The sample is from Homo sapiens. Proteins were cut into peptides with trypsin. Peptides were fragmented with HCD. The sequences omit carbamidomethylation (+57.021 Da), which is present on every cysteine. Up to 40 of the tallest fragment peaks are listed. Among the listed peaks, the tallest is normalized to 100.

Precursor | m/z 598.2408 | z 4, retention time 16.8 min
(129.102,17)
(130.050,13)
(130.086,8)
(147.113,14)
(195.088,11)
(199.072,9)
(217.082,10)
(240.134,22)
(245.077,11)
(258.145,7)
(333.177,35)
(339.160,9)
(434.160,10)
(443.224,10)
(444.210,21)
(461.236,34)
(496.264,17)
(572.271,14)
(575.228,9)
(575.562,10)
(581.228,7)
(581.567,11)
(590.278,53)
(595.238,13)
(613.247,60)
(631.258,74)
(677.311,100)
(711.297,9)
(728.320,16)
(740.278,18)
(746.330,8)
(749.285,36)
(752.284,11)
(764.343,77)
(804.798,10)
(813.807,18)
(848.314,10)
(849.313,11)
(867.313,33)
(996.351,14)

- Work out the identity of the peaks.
  147.113 y1 +K; 333.177 y3 +GE; 461.236 y4 +Q; 590.278 y5 +E; 677.311 y6 +S; 339.160 y6^2+; 764.343 y7 +S; 258.145 b2 +EK; 631.258 b5 +EED; 749.285 b13^2+; 813.807 b14^2+ +E; 129.102 y1-H2O; 130.086 y1-NH3; 443.224 y4-H2O; 444.210 y4-NH3; 572.271 y5-H2O; 746.330 y7-H2O; 240.134 b2-H2O; 613.247 b5-H2O; 740.278 b13-H2O^2+; 804.798 b14-H2O^2+; 848.314 b15-H2O^2+; 199.072 int ES-H2O; 217.082 int ES; 245.077 int ED

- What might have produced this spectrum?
  EKEEDPGSHEEDDESSEQGEK
Est. probability: 99%
Runners-up: none

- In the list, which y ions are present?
  y1, y3, y4, y5, y6 and y7.

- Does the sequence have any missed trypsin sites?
  Missed after K2; count 1.